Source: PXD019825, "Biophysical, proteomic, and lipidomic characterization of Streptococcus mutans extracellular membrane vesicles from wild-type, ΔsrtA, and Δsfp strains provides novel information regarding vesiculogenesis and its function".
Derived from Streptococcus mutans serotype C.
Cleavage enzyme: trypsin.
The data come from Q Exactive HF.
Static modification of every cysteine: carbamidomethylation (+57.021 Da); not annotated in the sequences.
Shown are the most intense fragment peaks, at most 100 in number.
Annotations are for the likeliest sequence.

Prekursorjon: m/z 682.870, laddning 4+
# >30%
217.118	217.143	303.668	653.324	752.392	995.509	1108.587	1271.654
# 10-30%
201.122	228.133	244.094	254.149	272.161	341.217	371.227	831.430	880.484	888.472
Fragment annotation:
| m/z | ion |
|---|---|
| 653.324 | y5 |
| 752.392 | y6 |
| 880.484 | y7 |
| 995.509 | y8 |
| 1108.587 | y9 |
| 1271.654 | y10 |
| 831.430 | y13++ |
| 201.122 | b2 |
| 272.161 | b3 |
| 254.149 | b3-H2O |
| 228.133 | int(VQ) |
| 341.217 | int(LVQ) |
| 371.227 | int(SALV) |
Interpretation: ISALVQNEVILNYYIDKVSDLYR
Confidence in the match: good
PTMs: none
Chemical formula: C125H198N30O38
Bond coverage: 9 of 22
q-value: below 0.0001
Protein's organism: Streptococcus mutans
Order taken from the database: I1-S2, L4-I10, L11-Y13, S19-R23